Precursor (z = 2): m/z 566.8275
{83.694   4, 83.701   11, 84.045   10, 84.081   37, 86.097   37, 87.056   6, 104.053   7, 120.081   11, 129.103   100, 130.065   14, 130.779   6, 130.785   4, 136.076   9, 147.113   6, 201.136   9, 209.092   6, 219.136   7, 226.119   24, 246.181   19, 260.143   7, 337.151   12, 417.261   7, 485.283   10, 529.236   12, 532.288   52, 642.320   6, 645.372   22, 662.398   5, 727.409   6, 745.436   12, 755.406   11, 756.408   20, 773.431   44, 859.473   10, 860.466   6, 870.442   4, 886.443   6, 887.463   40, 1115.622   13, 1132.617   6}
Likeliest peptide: RIFDLQNKV [0.99]
Chemical formula: C51H85N15O14
Monoisotopic mass: 1131.6400 Da
Explained intensity: 44%
Precursor neutral mass: 1131.640 Da
Marked peaks: 246.181 (y2); 417.261 (b3); 532.288 (b4); 645.372 (b5); 773.431 (b6); 756.408 (b6-NH3); 870.442 (b7-NH3); 745.436 (a6); 84.045 (Q-NH3 immonium); 84.081 (K-NH3 immonium); 86.097 (L/I immonium); 87.056 (N immonium); 120.081 (F immonium)

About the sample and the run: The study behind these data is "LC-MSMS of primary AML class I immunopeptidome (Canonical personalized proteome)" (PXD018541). The material is from Homo sapiens. The sample: material: leukemic blasts; clinical group: acute myeloid leukemia; extract: MHC class I peptides. Digestion protocol: none (no protease). The experiment used Q Exactive HF as its mass spectrometer.